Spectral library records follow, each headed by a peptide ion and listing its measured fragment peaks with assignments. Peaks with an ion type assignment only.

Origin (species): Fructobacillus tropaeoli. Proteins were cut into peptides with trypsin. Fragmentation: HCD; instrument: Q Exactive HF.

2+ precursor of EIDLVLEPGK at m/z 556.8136
  70.07|6 Imm-P
  72.08|17 Imm-V
  84.04|5 Imm-E-18
  84.08|4 Imm-K-17
  86.10|88 Imm-L/I
  88.04|4 Imm-D
  102.06|7 a1
  129.10|7 y1-18
  147.11|10 y1
  185.16|8 int. LV-28
  186.12|3 y2-18
  201.12|11 int. ID-28
  204.13|10 y2
  213.16|7 int. LV
  215.14|56 a2
  225.12|12 b2-18
  229.12|12 int. ID
  243.13|8 b2
  283.18|5 y3-18
  301.19|100 y3
  328.19|8 int. DLV
  340.15|15 b3-18
  358.16|9 b3
  412.22|16 y4-18
  430.23|7 y4
  453.23|9 b4-18
  543.31|15 y5
  642.38|10 y6
Assignment confidence: confident

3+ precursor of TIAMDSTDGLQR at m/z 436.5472
  60.05|8 Imm-S
  74.06|52 a1
  84.05|8 Imm-Q-17
  86.10|74 Imm-L/I
  88.04|19 Imm-D
  101.07|14 Imm-Q
  104.05|8 Imm-M
  175.09|22 int. AM-28
  175.12|16 y1
  187.14|100 a2
  203.09|13 int. AM
  215.14|25 b2
  247.08|8 int. MD
  286.14|8 y5-17(2+)
  303.18|24 y2
  318.11|11 int. AMD
  416.26|7 y3
  473.28|39 y4
  570.30|3 y5-18
  588.31|20 y5
Assignment confidence: confident

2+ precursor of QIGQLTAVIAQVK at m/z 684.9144
  72.08|53 Imm-V
  84.04|22 Imm-Q-17
  84.08|14 Imm-K-17
  86.10|81 Imm-L/I
  101.07|32 a1
  129.10|19 y1-18
  130.09|8 y1-17
  147.11|22 y1
  186.09|52 int. GQ
  214.15|100 a2
  224.14|11 b2-18
  225.12|15 b2-17
  242.15|28 b2
  246.18|13 y2
  282.14|8 b3-17
  299.17|44 b3
  374.24|9 y3
  409.22|9 b4-18
  410.20|26 b4-17
  445.28|23 y4
  558.36|17 y5
  657.43|9 y6
  728.46|11 y7
  829.51|10 y8
Assignment confidence: confident

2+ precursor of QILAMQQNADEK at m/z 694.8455
  84.04|11 Imm-E-18
  84.08|8 Imm-K-17
  86.10|100 Imm-L/I
  101.07|17 a1
  104.05|7 Imm-M
  129.10|13 y1-18
  130.09|9 y1-17
  147.11|16 y1
  157.13|6 int. LA-28
  185.13|6 int. LA
  214.16|93 a2
  224.14|25 b2-18
  225.12|5 b2-17
  242.15|43 b2
  258.14|20 y2-18
  260.11|4 int. MQ
  276.15|16 y2
  337.22|16 b3-18
  338.21|45 b3-17
  355.23|11 b3
  391.18|8 y3
  409.24|29 b4-17
  462.22|7 y4
  576.26|11 y5
  704.32|7 y6
Assignment confidence: confident

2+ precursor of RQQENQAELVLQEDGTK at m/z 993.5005
  72.08|20 Imm-V
  84.04|6 Imm-E-18
  84.08|30 Imm-K-17
  86.10|41 Imm-L/I
  101.07|13 Imm-Q
  112.09|4 Imm-R-17
  129.10|31 y1-18
  130.09|17 y1-17
  147.11|38 y1
  242.15|9 int. LQ
  248.16|19 y2
  258.11|5 int. QE
  305.18|100 y3
  373.13|5 int. QED
  420.21|40 y4
  531.24|8 y5-18
  549.25|26 y5
  659.30|5 y6-18
  677.31|10 y6
  784.37|5 b6
  790.40|5 y7
Assignment confidence: confident